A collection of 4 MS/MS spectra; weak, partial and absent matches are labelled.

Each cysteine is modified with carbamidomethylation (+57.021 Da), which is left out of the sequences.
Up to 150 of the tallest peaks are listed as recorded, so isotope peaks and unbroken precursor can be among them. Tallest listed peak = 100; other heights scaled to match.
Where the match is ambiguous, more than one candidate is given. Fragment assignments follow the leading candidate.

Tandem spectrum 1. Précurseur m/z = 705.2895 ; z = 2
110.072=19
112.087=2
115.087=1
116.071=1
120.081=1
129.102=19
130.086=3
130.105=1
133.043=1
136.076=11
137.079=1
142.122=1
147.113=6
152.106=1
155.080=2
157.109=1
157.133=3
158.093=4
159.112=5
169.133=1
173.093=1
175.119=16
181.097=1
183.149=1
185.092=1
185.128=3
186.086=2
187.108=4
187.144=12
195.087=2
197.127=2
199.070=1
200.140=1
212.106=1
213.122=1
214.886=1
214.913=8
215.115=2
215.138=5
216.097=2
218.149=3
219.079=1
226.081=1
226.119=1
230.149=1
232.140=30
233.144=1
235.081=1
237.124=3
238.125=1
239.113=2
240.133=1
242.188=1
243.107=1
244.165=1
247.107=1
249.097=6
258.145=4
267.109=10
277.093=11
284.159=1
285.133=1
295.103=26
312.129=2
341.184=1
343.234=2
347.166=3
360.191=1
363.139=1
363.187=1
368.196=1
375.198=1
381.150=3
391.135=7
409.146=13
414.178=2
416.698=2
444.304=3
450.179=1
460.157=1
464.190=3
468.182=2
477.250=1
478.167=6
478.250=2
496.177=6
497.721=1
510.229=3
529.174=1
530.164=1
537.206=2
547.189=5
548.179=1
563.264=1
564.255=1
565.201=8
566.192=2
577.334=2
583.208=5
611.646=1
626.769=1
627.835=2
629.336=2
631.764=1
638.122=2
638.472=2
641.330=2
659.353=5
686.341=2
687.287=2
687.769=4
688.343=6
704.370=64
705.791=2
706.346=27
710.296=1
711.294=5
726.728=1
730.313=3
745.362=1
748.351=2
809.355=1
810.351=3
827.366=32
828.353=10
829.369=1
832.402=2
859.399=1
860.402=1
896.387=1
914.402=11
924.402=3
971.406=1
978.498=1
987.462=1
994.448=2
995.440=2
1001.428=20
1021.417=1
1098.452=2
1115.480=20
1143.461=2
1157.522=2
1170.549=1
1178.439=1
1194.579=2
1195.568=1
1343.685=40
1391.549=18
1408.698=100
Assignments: [(110.072, "imm(H)"), (112.087, "imm(R-NH3)"), (136.076, "imm(Y)"), (137.079, "imm(Y) isotope"), (155.080, "int. PG"), (157.109, "y1-H2O"), (158.093, "y1-NH3"), (175.119, "y1"), (185.092, "int. SP"), (215.115, "y2-NH3"), (232.140, "y2"), (233.144, "y2 isotope"), (267.109, "a2"), (277.093, "b2-H2O"), (295.103, "b2"), (347.166, "y3"), (381.150, "a3"), (391.135, "b3-H2O"), (409.146, "b3"), (468.182, "a4"), (478.167, "b4-H2O"), (496.177, "b4"), (510.229, "y4"), (565.201, "b5-H2O"), (583.208, "b5"), (626.769, "y11++"), (730.313, "y6"), (809.355, "y7-H2O"), (827.366, "y7"), (896.387, "y8-H2O"), (914.402, "y8"), (1001.428, "y9"), (1098.452, "y10-NH3"), (1115.480, "y10"), (1178.439, "b10")]
First choice: [Formyl]-EHNSSPGYYDGR
Confidence: very likely
PTMs: formylation on the N-terminus
Cleavages seen: 10 of 11
Precursor neutral mass: 1408.564 Da

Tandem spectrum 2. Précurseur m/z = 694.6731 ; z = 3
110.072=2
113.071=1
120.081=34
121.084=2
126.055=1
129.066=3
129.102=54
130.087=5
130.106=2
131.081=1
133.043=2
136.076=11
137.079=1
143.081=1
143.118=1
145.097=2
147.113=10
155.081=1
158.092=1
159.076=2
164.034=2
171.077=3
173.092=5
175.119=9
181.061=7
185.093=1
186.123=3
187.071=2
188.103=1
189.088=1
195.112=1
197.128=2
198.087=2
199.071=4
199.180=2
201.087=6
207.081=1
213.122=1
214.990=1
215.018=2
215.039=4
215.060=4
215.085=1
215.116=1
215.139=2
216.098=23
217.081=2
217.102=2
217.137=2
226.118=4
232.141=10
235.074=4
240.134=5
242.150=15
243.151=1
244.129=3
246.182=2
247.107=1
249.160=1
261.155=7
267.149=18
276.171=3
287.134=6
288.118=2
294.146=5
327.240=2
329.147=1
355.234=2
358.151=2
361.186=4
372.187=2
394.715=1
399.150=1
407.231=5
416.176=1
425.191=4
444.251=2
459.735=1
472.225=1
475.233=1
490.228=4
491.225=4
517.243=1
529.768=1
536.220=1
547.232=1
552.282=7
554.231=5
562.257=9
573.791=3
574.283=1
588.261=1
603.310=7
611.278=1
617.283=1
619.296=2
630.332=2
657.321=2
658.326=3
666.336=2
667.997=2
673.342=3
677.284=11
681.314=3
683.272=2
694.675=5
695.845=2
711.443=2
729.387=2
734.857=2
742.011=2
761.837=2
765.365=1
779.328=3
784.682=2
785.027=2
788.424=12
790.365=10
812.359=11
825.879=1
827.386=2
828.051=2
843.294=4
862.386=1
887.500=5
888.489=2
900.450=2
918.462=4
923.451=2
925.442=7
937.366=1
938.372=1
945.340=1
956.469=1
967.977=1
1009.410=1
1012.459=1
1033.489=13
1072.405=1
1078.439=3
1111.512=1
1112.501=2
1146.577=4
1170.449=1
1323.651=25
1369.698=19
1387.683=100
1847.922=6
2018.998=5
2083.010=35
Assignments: [(110.072, "imm(H)"), (158.092, "y1-NH3"), (171.077, "b2-CH4SO"), (175.119, "y1"), (207.081, "a2"), (235.074, "b2"), (287.134, "y2-NH3"), (361.186, "y3"), (394.715, "y7++"), (444.251, "y8++"), (472.225, "y4-H2O"), (490.228, "y4"), (603.310, "y5"), (673.342, "precursor-CH4SO+++"), (694.675, "precursor+++"), (788.424, "y7"), (887.500, "y8"), (938.372, "b9"), (967.977, "y19++"), (1078.439, "b11-H2O"), (1847.922, "y18")]
First choice: M[Oxidation]SGGDH[Oxidation]IHAGTVVGKLEGER
Confidence: long shot
Other possibilities: M[Oxidation]SGGDHIH[Oxidation]AGTVVGKLEGER - long shot
Precursor neutral mass: 2080.997 Da

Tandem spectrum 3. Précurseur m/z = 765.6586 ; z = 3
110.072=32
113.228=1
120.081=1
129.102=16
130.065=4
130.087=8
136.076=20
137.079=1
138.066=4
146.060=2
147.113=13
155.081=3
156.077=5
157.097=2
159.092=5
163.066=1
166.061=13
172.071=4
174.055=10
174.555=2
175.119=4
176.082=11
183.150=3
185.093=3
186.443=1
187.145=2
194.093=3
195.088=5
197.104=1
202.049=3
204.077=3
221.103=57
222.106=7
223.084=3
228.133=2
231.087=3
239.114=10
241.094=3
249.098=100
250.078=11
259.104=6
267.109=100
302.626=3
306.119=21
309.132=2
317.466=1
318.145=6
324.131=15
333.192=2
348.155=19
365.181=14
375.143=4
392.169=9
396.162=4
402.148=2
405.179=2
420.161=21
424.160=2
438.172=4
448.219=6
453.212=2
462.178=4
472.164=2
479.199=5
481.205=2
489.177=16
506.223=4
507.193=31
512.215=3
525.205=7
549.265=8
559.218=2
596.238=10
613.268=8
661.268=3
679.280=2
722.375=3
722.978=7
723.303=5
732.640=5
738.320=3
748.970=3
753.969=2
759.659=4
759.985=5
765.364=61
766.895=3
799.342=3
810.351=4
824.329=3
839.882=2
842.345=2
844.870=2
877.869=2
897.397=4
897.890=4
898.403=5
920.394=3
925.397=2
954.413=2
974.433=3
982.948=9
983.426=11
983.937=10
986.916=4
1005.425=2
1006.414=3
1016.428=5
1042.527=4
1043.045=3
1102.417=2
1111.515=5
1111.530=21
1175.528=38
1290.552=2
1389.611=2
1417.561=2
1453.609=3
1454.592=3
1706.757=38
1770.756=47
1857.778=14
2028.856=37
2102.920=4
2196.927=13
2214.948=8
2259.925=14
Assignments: [(110.072, "imm(H)"), (129.102, "y1-H2O"), (130.087, "y1-NH3"), (136.076, "imm(Y)"), (137.079, "imm(Y) isotope"), (147.113, "y1"), (155.081, "int. PG"), (157.097, "int. SP-CO"), (159.092, "imm(W)"), (172.071, "int. GN"), (185.093, "int. SP"), (195.088, "int. HG"), (239.114, "a2"), (241.094, "int. GNS-H2O"), (249.098, "b2-H2O"), (259.104, "int. GNS"), (267.109, "b2"), (302.626, "b6-H2O++"), (306.119, "b3-H2O"), (309.132, "int. HGN"), (318.145, "int. PGY"), (324.131, "b3"), (348.155, "y2-NH3"), (365.181, "y2"), (396.162, "int. HGNS"), (405.179, "int. SPGY"), (420.161, "b4-H2O"), (438.172, "b4"), (448.219, "y3-CH4SO"), (481.205, "int. PGYY"), (507.193, "b5-H2O"), (512.215, "y3"), (525.205, "b5"), (549.265, "y4-CH4SO"), (596.238, "y4-NH3"), (613.268, "y4"), (661.268, "b7-H2O"), (679.280, "b7"), (759.659, "precursor-H2O+++"), (799.342, "y5"), (824.329, "b8-H2O"), (842.345, "b8"), (898.403, "y6-CH4SO"), (920.394, "y14-H2O++"), (1006.414, "y16-NH3++"), (1102.417, "b10-H2O"), (1111.530, "y8-CH4SO"), (1175.528, "y8"), (1290.552, "y9"), (1453.609, "y10"), (1706.757, "y13-CH4SO"), (1770.756, "y13"), (1857.778, "y14"), (2028.856, "y16")]
First choice: EHGNSPGYYDGRYWTM[Oxidation]W[Dioxidation]K
Confidence: very likely
PTMs: oxidation on M16 and dioxidation on W17
Cleavages seen: 13 of 17
Protein match: Ribulose bisphosphate carboxylase small subunit, chloroplastic (LOC100845819, I1I3X4)
Species: Brachypodium distachyon
Precursor neutral mass: 2293.954 Da

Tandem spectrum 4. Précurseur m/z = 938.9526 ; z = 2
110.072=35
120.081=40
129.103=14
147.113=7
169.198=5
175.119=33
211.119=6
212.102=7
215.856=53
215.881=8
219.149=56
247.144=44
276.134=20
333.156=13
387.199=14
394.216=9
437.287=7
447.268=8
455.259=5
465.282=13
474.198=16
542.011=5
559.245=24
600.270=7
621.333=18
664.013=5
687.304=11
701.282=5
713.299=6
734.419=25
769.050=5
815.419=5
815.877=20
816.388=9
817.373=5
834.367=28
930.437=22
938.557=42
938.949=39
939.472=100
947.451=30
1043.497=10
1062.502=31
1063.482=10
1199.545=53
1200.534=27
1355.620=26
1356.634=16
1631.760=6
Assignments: [(110.072, "imm(H)"), (120.081, "imm(F)"), (175.119, "y1"), (219.149, "a2"), (247.144, "b2"), (276.134, "int. FQ"), (333.156, "int. FQG"), (387.199, "y3"), (394.216, "b3"), (559.245, "y5"), (600.270, "y10++"), (687.304, "y6"), (815.419, "b7"), (815.877, "y14++"), (834.367, "y7"), (930.437, "b8"), (938.949, "precursor++"), (947.451, "y8"), (1062.502, "y9"), (1199.545, "y10"), (1355.620, "y12"), (1356.634, "y12 isotope")]
First choice: FVFQGVHDIFQGS[Formyl]PDR
Confidence: very likely
PTMs: formylation on S13
Cleavages seen: 11 of 15
Protein match: CobW C-terminal domain-containing protein (LOC100836558, I1IDJ6)
Species: Brachypodium distachyon
Precursor neutral mass: 1875.891 Da

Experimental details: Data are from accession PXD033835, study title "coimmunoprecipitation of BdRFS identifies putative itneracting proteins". Material from Brachypodium distachyon was analysed. Protease used: trypsin. The spectra were recorded on Q Exactive HF. These are deconvoluted peaks, so an ion of higher charge, the precursor included, can appear at its 1+ m/z.